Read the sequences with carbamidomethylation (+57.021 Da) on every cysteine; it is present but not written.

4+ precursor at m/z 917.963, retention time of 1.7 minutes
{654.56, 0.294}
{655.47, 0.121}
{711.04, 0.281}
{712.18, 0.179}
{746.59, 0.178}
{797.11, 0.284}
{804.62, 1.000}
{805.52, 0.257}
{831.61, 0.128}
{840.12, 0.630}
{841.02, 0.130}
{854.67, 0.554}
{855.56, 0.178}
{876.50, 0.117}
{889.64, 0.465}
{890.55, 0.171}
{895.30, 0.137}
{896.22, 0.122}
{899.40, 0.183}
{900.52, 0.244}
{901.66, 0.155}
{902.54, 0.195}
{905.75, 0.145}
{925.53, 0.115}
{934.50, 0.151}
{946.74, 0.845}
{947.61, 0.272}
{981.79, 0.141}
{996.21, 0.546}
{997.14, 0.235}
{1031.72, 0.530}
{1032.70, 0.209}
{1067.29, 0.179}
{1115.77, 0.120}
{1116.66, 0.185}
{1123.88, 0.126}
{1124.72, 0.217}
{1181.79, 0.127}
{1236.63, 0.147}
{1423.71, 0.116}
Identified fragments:
m/z 654.56: y11 2+
m/z 711.04: y12 2+
m/z 746.59: y13 2+
m/z 797.11: y14 2+
m/z 804.62: b15 2+
m/z 840.12: b16 2+
m/z 854.67: y15 2+
m/z 889.64: b17 2+
m/z 934.50: b9
m/z 946.74: y17 2+
m/z 981.79: b19 2+
m/z 996.21: y18 2+
m/z 1031.72: y19 2+
m/z 1067.29: y20 2+
m/z 1181.79: b23 2+
m/z 1236.63: y10
Possible sequences:
- TPPLGPQDQPDYLNAAVALDTALAPEELLNHTQR	90%
Modifications: none | Chemical formula: C161H254N44O54 | Explained intensity: 61% | Order not fixed by the main ion series: T1-Q9, P10-N14, A18-L19, P25-R34

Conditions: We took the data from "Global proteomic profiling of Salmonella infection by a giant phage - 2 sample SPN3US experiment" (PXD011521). Proteolytic enzyme: trypsin. The peptides were measured on LTQ Orbitrap Velos. Fragment masses are of low resolution, good to about 0.5 m/z.